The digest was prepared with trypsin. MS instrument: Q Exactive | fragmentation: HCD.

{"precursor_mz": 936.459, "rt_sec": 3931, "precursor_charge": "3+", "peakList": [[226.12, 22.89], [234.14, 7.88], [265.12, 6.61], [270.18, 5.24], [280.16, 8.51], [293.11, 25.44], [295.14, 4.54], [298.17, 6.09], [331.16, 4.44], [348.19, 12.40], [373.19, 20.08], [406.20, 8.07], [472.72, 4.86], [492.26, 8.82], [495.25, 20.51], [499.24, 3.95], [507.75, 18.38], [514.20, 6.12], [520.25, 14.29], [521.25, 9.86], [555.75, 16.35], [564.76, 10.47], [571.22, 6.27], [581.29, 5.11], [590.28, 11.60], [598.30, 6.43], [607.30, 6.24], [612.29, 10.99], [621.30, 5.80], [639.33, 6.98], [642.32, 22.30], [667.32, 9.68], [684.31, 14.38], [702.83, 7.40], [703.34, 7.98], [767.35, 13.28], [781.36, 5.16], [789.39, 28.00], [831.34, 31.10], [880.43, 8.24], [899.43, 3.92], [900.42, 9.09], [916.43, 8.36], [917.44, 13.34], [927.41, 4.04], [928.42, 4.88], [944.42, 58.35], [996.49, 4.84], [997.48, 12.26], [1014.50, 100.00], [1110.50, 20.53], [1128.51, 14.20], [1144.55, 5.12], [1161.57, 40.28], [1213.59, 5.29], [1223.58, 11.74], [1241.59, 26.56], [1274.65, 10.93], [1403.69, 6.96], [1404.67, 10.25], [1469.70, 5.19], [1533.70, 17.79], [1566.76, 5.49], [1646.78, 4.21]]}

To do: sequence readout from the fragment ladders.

Neutral precursor mass: 2806.355 Da, from m/z 936.459 at charge 3+.

y ladder (C-terminus first), start = water + proton (19.018):
y2 234.14: +215.12 = maybe K + S; order not shown
y3 348.19: +114.05 = N
y4 495.25: +147.06 = F
y5 642.32: +147.07 = F
y6 789.39: +147.07 = F
y7 917.44: +128.05 = Q
y8 1014.50: +97.06 = P
y9 1161.57: +147.07 = F
y10 1274.65: +113.08 = L/I
y11 1403.69: +129.04 = E
y12 1566.76: +163.07 = Y
From the last y ion to the whole peptide (MH+): 1240.60 = unidentified residues

b series (read from the N-terminus; start 1.007, a proton):
b 514.20: +513.19 = unidentified residues
b 571.22: +57.02 = G
b 684.31: +113.09 = L/I
b 831.34: +147.03 = M(+15.99)
b 944.42: +113.08 = L/I
b 1128.51: +184.09 = maybe P + S; order not shown
b 1241.59: +113.08 = L/I
b 1533.70: +292.11 = maybe E + Y; order not shown
b 1646.78: +113.08 = L/I

Result: [513.19]GLM(ox)L[184.09]LYELFPQFFFN[215.12], incomplete where a mass is shown. Each L may be isoleucine.

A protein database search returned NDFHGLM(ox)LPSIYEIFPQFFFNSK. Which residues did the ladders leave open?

513.19: NDFH, 513.197 by calculation
184.09: PS, 184.085 by calculation
215.12: SK, 215.127 by calculation
Its calculated mass is 2806.347 Da, and the precursor gives 2806.355.

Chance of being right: 99%
Annotated peaks: internal PQ = 226.12, y2 = 234.14, internal YE-CO = 265.12, internal LPS-H2O = 280.16, internal YE = 293.11, internal FF = 295.14, internal LPS = 298.17, y3-NH3 = 331.16, y3 = 348.19, internal FPQ = 373.19, internal IYE = 406.20, b8(2+) = 472.72, y4 = 495.25, y8-NH3(2+) = 499.24, y8(2+) = 507.75, b4 = 514.20, internal FPQF = 520.25, b9(2+) = 521.25, b10-H2O(2+) = 555.75, b10(2+) = 564.76, b5 = 571.22, y9(2+) = 581.29, internal PSIYE = 590.28, b11-H2O(2+) = 612.29, b11(2+) = 621.30, y5 = 642.32, internal PQFFF = 667.32, b6 = 684.31, b12(2+) = 702.83, b13(2+) = 767.35, internal PQFFFN = 781.36, y6 = 789.39, b7 = 831.34, b8-CH4SO = 880.43, y7-H2O = 899.43, y7-NH3 = 900.42, a8 = 916.43, y7 = 917.44, b8 = 944.42, y8-H2O = 996.49, y8-NH3 = 997.48, y8 = 1014.50, b10-H2O = 1110.50, b10 = 1128.51, y9-NH3 = 1144.55, y9 = 1161.57, a11 = 1213.59, b11-H2O = 1223.58, b11 = 1241.59, y10 = 1274.65, y11 = 1403.69, b13-CH4SO = 1469.70, b13 = 1533.70, y12 = 1566.76, b14 = 1646.78